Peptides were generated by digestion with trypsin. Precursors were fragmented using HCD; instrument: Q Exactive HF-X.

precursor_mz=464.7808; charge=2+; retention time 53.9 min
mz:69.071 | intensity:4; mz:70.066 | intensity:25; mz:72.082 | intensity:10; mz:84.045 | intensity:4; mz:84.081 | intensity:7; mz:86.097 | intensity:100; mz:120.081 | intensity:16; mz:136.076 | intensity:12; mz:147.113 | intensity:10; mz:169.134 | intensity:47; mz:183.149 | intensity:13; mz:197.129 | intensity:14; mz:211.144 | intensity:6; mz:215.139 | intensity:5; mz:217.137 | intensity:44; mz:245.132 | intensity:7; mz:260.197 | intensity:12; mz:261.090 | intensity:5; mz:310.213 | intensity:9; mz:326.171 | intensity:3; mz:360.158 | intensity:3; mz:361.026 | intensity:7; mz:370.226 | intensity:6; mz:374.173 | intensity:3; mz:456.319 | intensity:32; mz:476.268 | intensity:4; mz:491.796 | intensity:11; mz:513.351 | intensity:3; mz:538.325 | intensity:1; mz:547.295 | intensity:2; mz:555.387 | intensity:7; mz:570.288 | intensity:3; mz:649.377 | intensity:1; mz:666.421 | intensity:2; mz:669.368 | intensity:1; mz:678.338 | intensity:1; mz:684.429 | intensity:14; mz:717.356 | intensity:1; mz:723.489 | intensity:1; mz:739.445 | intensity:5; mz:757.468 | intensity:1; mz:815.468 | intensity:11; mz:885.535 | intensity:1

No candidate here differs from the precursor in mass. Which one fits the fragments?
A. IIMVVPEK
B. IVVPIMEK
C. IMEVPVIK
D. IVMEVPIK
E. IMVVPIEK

Candidate C. b and y ions matched: 2 for A, 2 for B, 9 for C, 5 for D and 4 for E.

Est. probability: 99%
Ion assignments: y1 (147.113) | y2 (260.197) | y4 (456.319) | y5 (555.387) | y6 (684.429) | y7 (815.468) | b2 (245.132) | b3 (374.173) | b6 (669.368) | y6-H2O (666.421) | a2 (217.137) | int. VP-CO (169.134) | int. VP (197.129) | int. ME (261.090) | int. PVI (310.213) | int. EVP (326.171) | int. MEV (360.158) | imm P (70.066) | imm V (72.082) | imm E-H2O (84.045) | imm K-NH3 (84.081) | imm L/I (86.097)